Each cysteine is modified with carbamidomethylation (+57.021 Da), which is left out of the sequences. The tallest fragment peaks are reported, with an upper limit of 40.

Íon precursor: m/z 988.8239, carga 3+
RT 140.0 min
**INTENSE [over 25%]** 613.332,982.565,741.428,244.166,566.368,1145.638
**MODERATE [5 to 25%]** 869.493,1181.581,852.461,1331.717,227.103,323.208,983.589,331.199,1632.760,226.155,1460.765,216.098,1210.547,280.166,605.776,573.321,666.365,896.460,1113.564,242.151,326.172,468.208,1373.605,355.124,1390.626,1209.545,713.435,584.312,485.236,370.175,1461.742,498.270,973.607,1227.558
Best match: SSQSIVH(ox)SNGNTYLEWYLQKPGQSPK (prob. 30%)
What each peak is: 216.10 -> int. SQ | 226.16 -> y_2-H2O | 242.15 -> int. LQ | 244.17 -> y_2 | 331.20 -> y_3 | 370.18 -> int. PGQS | 485.24 -> b_5-H2O | 498.27 -> y_5-H2O | 573.32 -> y_10++ | 584.31 -> b_6-H2O | 605.78 -> b_12-H2O++ | 613.33 -> y_6 | 666.37 -> y_11++ | 741.43 -> y_7 | 852.46 -> y_8-NH3 | 869.49 -> y_8 | 982.57 -> y_9 | 1145.64 -> y_10 | 1210.55 -> b_12-H2O | 1331.72 -> y_11 | 1373.61 -> b_13-H2O | 1460.77 -> y_12

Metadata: The peptides result from digestion with trypsin. Spectra were recorded on Q Exactive HF using HCD fragmentation.